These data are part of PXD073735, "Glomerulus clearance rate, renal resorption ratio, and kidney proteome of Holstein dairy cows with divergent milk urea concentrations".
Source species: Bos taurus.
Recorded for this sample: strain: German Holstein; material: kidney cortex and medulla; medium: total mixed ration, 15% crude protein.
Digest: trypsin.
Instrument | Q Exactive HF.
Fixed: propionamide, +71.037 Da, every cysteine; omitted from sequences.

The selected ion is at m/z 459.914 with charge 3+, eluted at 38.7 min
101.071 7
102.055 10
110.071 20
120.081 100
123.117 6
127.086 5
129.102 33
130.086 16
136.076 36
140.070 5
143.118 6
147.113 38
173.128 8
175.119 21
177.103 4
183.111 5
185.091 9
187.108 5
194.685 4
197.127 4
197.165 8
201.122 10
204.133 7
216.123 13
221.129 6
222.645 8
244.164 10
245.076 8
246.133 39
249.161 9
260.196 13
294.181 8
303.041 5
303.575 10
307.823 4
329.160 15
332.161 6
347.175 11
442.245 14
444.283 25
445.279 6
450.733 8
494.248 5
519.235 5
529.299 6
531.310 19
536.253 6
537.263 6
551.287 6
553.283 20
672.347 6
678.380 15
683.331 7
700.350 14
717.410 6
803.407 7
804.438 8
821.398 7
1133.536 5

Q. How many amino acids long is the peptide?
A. Residues: 12.

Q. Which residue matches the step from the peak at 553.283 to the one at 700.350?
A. The distance between the peaks is 147.067, which fits the residue mass of phenylalanine (F), 147.068.

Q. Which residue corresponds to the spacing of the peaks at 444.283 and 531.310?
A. The distance between the peaks is 87.027, which fits the residue mass of serine (S), 87.032.

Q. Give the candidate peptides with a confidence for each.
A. NNRPAFFSPSLK
Conf.: 99%
Alternatives: n/a

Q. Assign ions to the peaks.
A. 120.08 -> immonium F; 129.10 -> y1-H2O; 130.09 -> y1-NH3; 147.11 -> y1; 222.65 -> y4++; 260.20 -> y2; 332.16 -> FSP internal; 444.28 -> y4; 531.31 -> y5; 536.25 -> b5-NH3; 553.28 -> b5; 678.38 -> y6; 683.33 -> b6-NH3; 700.35 -> b6